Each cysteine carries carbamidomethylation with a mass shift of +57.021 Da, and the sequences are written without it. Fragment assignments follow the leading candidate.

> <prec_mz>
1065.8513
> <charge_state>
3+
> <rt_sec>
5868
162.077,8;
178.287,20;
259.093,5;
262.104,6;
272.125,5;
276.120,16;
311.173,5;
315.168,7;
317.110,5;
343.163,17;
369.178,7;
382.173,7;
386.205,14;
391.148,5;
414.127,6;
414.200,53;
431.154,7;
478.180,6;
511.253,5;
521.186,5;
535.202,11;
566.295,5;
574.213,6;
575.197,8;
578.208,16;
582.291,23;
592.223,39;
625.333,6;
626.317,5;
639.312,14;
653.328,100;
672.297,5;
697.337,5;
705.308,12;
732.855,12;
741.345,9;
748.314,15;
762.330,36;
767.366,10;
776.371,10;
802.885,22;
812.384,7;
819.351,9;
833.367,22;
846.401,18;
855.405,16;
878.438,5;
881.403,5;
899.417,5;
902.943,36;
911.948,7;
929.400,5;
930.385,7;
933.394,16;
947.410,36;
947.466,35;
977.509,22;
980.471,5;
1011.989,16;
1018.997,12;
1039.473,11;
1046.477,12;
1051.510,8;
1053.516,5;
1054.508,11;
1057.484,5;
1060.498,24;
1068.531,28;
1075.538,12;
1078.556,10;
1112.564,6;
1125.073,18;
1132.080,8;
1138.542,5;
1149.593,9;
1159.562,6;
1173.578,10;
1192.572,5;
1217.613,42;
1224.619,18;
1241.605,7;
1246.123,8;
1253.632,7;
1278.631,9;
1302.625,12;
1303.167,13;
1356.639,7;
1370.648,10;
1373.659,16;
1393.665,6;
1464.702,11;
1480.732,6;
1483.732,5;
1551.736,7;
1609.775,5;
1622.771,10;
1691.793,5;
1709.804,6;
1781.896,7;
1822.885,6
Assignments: y1 +E[+14.0157] 162.077; y2 +N 276.120; y3 +D 391.148; y4 +S 478.180; y5 +G 535.202; y6 +G 592.223; y7 +L 705.308; y8 +G 762.330; y9 +A 833.367; y10 +N 947.410; y11 +L 1060.498; y12 +L 1173.578; y13 +E 1302.625; y14 +A 1373.659; b4 343.163; b5 +A 414.200; b6 +P 511.253; b7 +A 582.291; b8 +A 653.328; b10 +PQ 878.438; b11 +V 977.509; b12 +T 1078.556; b13 +A 1149.593; b14 +E 1278.631; b15 +D 1393.665; b16 +A 1464.702; b17 +S 1551.736; b18 +A 1622.771; b19 +S 1709.804; b20 +L 1822.885; y2-NH3 259.093; y6-H2O 574.213; y6-NH3 575.197; y10-H2O 929.400; y10-NH3 930.385; y14-NH3 1356.639; b19-H2O 1691.793; a4 315.168; a5 386.205; a8 625.333; internal AGE[+14.0157] 272.125; internal APAA 311.173; internal SDN 317.110; internal GE[+14.0157]AP 369.178; internal PQVTAE 626.317
Rank 1: AAGE[+14.0157]APAAPQVTAEDASASLAELLNAGLGGSDNE[+14.0157]
Confidence: fairly high
Modified residues: methylation on E4 and methylation on E34; Formula: C133H215N37O54; Calculated monoisotopic mass: 3194.5215 Da; Error: +3.3 ppm; Explained intensity: 51%; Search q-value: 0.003

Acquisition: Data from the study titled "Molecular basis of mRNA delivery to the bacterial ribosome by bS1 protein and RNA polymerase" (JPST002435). The sample was sourced from Escherichia coli. Sample conditions: fraction: peptide SEC fraction 6. Proteolysis: trypsin. Setup: Orbitrap Fusion Lumos, HCD.